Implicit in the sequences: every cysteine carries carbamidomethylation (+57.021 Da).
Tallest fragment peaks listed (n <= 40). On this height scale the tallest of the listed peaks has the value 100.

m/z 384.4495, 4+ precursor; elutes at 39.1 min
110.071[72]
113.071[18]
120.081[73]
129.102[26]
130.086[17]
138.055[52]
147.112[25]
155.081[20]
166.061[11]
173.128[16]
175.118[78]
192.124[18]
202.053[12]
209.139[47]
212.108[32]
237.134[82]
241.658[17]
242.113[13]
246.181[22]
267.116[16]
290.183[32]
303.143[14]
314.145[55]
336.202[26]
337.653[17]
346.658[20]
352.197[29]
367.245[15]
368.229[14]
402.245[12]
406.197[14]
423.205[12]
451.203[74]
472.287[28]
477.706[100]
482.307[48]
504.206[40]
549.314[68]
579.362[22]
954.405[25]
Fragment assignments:
- 147.112: y1
- 246.181: y2
- 192.124: y3^2
- 482.307: y4
- 241.658: y4^2
- 314.145: b2
- 451.203: b3
- 303.143: b5^2
- 346.658: b6^2
- 954.405: b8
- 477.706: b8^2
- 129.102: y1-H2O
- 130.086: y1-NH3
- 337.653: b6-H2O^2
- 423.205: a3
- 155.081: int. PG
- 209.139: int. VH-CO
- 237.134: int. VH
- 242.113: int. PGS
- 336.202: int. VVH
- 504.206: int. PGSFD
- 110.071: imm. H
- 120.081: imm. F
Candidates, best first:
* (+27.99)-ERHPGSFDVVHVK, 0.80
Observed mass: 1533.769 Da

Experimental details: Sampled organism(s): Homo sapiens. Conditions of this sample: strain: VCaP; material: prostate cancer cell line. Cleavage enzyme: trypsin. Spectra from Q Exactive Plus, fragmentation method HCD.